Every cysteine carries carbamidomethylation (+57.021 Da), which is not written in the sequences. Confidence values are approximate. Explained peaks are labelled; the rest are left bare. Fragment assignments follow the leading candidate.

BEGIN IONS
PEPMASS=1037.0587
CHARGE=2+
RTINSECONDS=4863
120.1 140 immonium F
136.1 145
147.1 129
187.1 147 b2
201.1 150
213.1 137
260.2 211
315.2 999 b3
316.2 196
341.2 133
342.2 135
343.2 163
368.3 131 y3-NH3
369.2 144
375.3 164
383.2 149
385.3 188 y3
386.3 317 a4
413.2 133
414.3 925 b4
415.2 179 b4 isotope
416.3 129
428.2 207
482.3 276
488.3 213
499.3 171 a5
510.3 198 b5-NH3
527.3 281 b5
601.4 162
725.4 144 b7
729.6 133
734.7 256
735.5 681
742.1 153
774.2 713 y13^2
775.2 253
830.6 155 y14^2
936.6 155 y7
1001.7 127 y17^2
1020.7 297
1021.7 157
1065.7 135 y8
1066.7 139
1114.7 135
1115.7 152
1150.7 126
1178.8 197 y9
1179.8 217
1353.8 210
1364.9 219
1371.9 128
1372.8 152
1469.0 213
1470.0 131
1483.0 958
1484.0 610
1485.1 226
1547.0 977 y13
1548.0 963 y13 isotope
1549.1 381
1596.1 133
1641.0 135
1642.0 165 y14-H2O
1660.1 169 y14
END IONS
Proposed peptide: ADQVLPTAVLEFEM(ox)KPLR (confidence 99%)
Formula: C93H153N23O28S | Calculated monoisotopic mass: 2072.0976 Da | Precursor error: +2.5 ppm | Intensity explained: 45% | Protein match: B-box zinc finger domain-containing protein (TGME49_242320, A0A125YZK2) | Protein positions: 213-230

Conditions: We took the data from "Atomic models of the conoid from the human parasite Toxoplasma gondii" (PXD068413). Species: Toxoplasma gondii. Proteins were subjected to digestion with trypsin. Acquisition was done on Orbitrap Eclipse. Fragment m/z values are accurate only to about 0.5.